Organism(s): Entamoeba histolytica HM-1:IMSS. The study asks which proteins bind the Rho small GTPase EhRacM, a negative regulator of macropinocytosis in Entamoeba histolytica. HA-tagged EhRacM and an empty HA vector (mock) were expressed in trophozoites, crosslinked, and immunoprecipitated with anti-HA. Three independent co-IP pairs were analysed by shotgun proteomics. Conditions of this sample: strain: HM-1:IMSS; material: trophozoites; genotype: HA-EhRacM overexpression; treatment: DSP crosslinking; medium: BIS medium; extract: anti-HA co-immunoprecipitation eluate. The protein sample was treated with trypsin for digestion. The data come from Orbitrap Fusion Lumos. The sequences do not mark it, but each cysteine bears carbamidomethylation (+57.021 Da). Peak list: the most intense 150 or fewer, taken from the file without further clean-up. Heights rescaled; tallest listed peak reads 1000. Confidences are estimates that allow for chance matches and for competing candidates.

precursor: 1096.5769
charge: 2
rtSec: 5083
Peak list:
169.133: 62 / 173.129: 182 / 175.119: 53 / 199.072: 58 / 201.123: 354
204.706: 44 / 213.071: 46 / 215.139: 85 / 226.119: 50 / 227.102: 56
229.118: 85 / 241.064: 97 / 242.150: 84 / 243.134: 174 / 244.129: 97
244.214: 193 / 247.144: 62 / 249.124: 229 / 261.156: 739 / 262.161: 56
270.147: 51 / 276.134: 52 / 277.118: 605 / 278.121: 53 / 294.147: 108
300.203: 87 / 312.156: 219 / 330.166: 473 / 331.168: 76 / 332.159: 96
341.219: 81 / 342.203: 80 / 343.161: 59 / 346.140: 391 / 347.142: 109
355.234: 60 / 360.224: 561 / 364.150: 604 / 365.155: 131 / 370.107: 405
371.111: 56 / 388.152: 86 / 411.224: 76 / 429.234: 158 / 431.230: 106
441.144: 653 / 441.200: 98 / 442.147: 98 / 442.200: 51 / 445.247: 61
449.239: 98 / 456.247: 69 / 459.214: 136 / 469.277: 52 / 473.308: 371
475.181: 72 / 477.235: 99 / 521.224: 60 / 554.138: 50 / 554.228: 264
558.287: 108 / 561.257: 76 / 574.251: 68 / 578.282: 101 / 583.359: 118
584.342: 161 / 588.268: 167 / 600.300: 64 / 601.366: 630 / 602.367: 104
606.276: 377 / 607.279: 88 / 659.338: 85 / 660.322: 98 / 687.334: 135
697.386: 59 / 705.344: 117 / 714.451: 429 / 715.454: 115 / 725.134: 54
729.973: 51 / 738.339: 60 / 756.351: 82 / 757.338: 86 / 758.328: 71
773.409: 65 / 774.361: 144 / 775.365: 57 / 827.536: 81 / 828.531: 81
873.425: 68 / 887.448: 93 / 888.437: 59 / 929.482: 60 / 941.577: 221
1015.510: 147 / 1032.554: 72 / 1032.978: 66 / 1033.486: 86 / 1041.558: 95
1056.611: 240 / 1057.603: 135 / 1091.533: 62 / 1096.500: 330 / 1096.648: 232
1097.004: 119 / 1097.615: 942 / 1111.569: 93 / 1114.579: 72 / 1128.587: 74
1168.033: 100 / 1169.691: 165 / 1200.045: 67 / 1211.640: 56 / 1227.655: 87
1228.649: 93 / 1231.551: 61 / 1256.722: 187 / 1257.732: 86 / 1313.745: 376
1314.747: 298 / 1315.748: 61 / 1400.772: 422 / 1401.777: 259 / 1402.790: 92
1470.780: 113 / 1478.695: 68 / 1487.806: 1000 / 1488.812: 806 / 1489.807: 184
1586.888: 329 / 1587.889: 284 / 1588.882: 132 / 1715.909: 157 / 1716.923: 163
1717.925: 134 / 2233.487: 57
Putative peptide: FESLEVSSGSLDNIIQIVNK
Confidence: 0.99
Theoretical neutral mass: 2191.1372 Da
Error: +0.9 ppm
Matched intensity: 65%
Backbone bonds with an ion: 17 of 19
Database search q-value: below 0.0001
Organism: Entamoeba histolytica
What each peak is:
mz,ion
173.129,internal SL-CO
201.123,internal SL
215.139,internal LE-CO
229.118,internal EV
242.150,internal IQ
243.134,internal LE
244.129,y2-NH3
249.124,a2
261.156,y2
262.161,y2 13C
277.118,b2
278.121,b2 13C
312.156,internal ESL-H2O
330.166,internal ESL
331.168,internal ESL 13C
341.219,internal NII
342.203,internal LEV
343.161,internal LDN
346.140,b3-H2O
347.142,b3-H2O 13C
355.234,internal IIQ
360.224,y3
364.150,b3
365.155,b3 13C
429.234,internal SLEV
449.239,a4
456.247,internal LDNI
469.277,internal NIIQ
473.308,y4
477.235,b4
578.282,a5
584.342,y5-NH3
588.268,b5-H2O
601.366,y5
602.367,y5 13C
606.276,b5
607.279,b5 13C
687.334,b6-H2O
705.344,b6
714.451,y6
715.454,y6 13C
774.361,b7-H2O
775.365,b7-H2O 13C
827.536,y7
941.577,y8
1056.611,y9
1169.691,y10
1256.722,y11
1257.732,y11 13C
1313.745,y12
1314.747,y12 13C
1315.748,y12 13C2
1400.772,y13
1401.777,y13 13C
1402.790,y13 13C2
1470.780,y14-NH3
1478.695,b14
1487.806,y14
1488.812,y14 13C
1489.807,y14 13C2
1586.888,y15
1587.889,y15 13C
1588.882,y15 13C2
1715.909,y16
1716.923,y16 13C
1717.925,y16 13C2